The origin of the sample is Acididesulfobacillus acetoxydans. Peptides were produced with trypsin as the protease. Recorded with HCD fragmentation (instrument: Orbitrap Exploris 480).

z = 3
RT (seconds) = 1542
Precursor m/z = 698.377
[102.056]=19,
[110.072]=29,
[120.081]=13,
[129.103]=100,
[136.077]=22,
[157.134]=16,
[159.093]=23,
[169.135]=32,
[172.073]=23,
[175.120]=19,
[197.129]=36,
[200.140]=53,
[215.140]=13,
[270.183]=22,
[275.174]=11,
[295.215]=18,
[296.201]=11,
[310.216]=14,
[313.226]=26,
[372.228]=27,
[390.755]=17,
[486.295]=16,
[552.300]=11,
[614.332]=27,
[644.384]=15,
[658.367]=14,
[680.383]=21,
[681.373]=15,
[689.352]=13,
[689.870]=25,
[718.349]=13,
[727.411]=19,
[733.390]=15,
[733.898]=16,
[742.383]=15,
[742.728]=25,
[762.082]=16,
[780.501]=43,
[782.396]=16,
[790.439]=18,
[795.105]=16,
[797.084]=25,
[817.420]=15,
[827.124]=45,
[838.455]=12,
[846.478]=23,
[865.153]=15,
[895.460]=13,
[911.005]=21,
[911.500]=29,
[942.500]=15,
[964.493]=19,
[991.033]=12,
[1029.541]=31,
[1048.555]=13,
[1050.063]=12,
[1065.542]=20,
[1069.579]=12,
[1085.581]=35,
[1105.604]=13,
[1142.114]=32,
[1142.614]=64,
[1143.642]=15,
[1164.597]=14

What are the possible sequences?
NGTELLSHVISSQITTHQK (very strong, 99%)

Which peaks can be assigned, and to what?
y2+ +QK 275.174, y5+ +TTH 614.332, y6+ +I 727.411, y8+ +SQ 942.500, y9+ +S 1029.541, y10+ +I 1142.614, y12++ +HV 689.870, y13++ +S 733.390, y15++ +LL 846.478, y16++ +E 911.005, b2+ +NG 172.073, y1-H2O+ 129.103, y7-NH3+ 838.455, y12-NH3++ 681.373, b15-NH3++ 782.396, Imm-E 102.056, Imm-H 110.072, y13++ 13C 733.898, y16++ 13C 911.500
Likely also present: AKIPVIAVDRPAEGPIVTFVGRDNEK, 4+, precursor 698.64. Ions: b2+ 200.140, b3+ 313.226, y6+ 718.349, y7+ 817.420, y8+ 964.493, y9+ 1065.542, y10+ 1164.597